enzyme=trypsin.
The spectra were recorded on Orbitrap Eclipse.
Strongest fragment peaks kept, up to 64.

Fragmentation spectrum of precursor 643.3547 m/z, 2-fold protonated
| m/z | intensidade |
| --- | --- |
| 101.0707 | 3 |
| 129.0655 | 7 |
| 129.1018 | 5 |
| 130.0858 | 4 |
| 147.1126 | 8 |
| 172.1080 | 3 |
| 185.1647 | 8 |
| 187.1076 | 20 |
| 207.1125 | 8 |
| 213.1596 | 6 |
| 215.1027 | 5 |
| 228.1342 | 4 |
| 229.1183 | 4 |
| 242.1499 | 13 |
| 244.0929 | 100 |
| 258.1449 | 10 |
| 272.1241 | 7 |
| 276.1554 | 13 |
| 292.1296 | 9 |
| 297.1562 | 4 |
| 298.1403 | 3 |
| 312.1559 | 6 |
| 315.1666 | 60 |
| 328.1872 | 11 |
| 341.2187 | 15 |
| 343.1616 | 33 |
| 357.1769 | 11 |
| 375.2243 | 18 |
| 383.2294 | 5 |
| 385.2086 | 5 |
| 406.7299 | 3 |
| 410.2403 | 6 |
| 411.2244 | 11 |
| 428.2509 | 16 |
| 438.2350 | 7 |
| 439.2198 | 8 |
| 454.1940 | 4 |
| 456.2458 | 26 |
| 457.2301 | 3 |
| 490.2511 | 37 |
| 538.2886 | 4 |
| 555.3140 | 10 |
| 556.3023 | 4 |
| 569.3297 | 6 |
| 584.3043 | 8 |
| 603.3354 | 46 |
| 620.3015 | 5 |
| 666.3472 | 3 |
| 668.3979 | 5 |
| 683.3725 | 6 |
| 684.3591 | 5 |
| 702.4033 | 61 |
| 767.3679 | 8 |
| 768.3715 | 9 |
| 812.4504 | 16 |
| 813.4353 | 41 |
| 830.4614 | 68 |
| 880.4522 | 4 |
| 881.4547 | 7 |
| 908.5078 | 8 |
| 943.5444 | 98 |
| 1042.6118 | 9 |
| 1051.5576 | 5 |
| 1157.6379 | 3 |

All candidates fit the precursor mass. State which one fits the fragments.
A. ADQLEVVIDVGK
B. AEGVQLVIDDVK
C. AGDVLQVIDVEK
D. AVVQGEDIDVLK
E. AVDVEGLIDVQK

C

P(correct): 0.99
Identified fragments:
a2+ 101.0707
b2+ 129.0655
y1-H2O+ 129.1018
y1-NH3+ 130.0858
y1+ 147.1126
internal VL-CO 185.1647
internal DV-CO 187.1076
internal VL 213.1596
internal DV 215.1027
internal QV 228.1342
internal ID 229.1183
internal LQ 242.1499
b3+ 244.0929
y2-H2O+ 258.1449
internal GDV 272.1241
y2+ 276.1554
a4+ 315.1666
internal DVL 328.1872
internal VLQ 341.2187
b4+ 343.1616
y3+ 375.2243
internal GDVL 385.2086
y7-H2O++ 406.7299
a5+ 428.2509
b5-H2O+ 438.2350
b5+ 456.2458
internal IDVE 457.2301
y4+ 490.2511
b6+ 584.3043
y5+ 603.3354
b7-NH3+ 666.3472
b7+ 683.3725
y6+ 702.4033
y7-H2O+ 812.4504
y7-NH3+ 813.4353
y7+ 830.4614
y8+ 943.5444
y9+ 1042.6118
y10+ 1157.6379
Likely interfering peptide: SFGLIFGQSGSGK [z=2] - b3+ 292.1296, y7+ 620.3015, y8+ 767.3679, y9+ 880.4522